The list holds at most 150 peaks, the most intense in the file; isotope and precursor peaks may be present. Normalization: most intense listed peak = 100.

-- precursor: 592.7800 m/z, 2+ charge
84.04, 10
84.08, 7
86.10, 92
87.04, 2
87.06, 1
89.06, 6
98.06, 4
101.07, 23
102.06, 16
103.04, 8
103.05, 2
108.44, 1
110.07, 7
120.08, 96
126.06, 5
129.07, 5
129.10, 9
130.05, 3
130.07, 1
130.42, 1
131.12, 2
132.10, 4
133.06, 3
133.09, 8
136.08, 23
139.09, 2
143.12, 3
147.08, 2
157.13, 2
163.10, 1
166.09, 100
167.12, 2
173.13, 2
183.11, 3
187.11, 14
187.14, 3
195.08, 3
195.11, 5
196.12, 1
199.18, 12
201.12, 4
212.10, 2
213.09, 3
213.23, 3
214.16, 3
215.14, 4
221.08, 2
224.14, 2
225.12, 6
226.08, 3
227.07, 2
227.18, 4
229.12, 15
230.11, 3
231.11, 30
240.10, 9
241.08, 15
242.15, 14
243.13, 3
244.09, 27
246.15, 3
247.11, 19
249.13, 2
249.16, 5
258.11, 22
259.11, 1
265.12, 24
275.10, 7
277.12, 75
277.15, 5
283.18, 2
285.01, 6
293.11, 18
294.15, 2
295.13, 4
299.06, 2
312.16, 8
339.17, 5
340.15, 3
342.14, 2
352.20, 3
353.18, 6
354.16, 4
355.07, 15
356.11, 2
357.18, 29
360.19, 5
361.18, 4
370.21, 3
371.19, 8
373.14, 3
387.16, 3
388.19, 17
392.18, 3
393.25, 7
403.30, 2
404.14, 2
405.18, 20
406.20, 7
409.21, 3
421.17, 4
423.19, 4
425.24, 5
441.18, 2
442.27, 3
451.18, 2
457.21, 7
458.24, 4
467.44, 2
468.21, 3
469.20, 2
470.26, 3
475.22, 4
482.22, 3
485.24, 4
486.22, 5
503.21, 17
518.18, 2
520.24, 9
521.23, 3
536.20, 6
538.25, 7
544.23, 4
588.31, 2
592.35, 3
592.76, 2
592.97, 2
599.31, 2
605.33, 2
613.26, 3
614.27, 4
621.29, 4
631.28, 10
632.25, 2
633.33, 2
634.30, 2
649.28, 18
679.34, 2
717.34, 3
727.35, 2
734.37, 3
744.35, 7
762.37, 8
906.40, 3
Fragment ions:
166.09  y1
294.15  y2
423.19  y3
243.13  b2
357.18  b3
486.22  b4
649.28  b5
762.37  b6
277.12  y2-NH3
405.18  y3-H2O
225.12  b2-H2O
339.17  b3-H2O
340.15  b3-NH3
468.21  b4-H2O
469.20  b4-NH3
631.28  b5-H2O
744.35  b6-H2O
102.06  a1
215.14  a2
621.29  a5
734.37  a6
226.08  int NE-H2O
230.11  int EQ-CO
240.10  int EQ-H2O
244.09  int NE
258.11  int EQ
265.12  int EY-CO
275.10  int EY-H2O
293.11  int EY
353.18  int LEQ-H2O
371.19  int LEQ
520.24  int LNEY
86.10  imm L/I
87.06  imm N
101.07  imm Q
120.08  imm F
136.08  imm Y
Leading candidate: ELNEYLEQF
Confidence: confident
Other contenders: none in contention
PTMs: none | Elemental formula: C54H77N11O19 | Share of listed intensity explained: 58% | From protein: ER membrane protein complex subunit 2 (EMC2, Q15006) | Measured neutral mass: 1183.545 Da | Stretches of unproven order: E1-L2

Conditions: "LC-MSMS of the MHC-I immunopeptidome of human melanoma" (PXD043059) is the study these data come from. The origin of the sample is Homo sapiens. Conditions of this sample: extract: MHC class I immunoprecipitated peptides. Prep note: protease digestion skipped. Spectra from orbitrap.